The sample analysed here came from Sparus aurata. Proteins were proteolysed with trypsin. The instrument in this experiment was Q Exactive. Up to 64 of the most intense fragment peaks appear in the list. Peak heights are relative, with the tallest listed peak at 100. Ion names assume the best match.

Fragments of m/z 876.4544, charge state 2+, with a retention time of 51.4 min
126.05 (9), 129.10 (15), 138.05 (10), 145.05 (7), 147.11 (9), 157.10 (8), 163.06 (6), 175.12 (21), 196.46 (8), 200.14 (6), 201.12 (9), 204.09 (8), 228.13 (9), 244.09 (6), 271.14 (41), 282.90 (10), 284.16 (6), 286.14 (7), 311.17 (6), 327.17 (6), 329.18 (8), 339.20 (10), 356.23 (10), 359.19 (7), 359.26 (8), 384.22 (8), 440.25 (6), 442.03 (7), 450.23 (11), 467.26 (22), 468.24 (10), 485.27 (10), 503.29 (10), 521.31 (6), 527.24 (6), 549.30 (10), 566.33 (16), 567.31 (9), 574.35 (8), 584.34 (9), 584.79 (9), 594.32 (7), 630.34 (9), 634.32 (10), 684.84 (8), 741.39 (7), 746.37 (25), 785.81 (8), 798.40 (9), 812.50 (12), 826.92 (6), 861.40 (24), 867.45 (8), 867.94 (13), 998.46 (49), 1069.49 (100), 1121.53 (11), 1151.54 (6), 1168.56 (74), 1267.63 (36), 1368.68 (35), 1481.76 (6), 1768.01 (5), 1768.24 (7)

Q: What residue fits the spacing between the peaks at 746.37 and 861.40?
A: Spacing 115.03 -> aspartate (D), residue mass 115.03.

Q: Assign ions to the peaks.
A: y1 (175.12) | y4 (503.29) | y6 (746.37) | y7 (861.40) | y8 (998.46) | y9 (1069.49) | y10 (1168.56) | y10(2+) (584.79) | y11 (1267.63) | y11(2+) (634.32) | y12 (1368.68) | y12(2+) (684.84) | y13 (1481.76) | y13(2+) (741.39) | y14(2+) (798.40) | y15(2+) (826.92) | b2 (157.10) | b3 (271.14) | b4 (384.22) | b5 (485.27) | b6 (584.34) | y10-NH3 (1151.54) | b5-H2O (467.26) | b5-NH3 (468.24) | b6-H2O (566.33) | b6-NH3 (567.31) | a2 (129.10) | a4 (356.23) | prec-H2O(2+) (867.45) | prec-NH3(2+) (867.94) | int. NL-CO (200.14) | int. TV (201.12) | int. NL (228.13) | int. NE (244.09) | int. NLT-H2O (311.17) | int. NLT (329.18)

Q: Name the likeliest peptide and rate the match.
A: VGNLTVVAHDNENLTR (very strong)

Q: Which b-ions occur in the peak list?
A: b2, b3, b4, b5 and b6.

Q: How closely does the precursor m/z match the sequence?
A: Using the theoretical m/z of 876.4554, one obtains an error of -1.1 ppm.

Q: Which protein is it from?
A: Aspartate aminotransferase (GOT1, A0A671WT87), residues 269 to 284 (other genes whose proteins hold it: 1).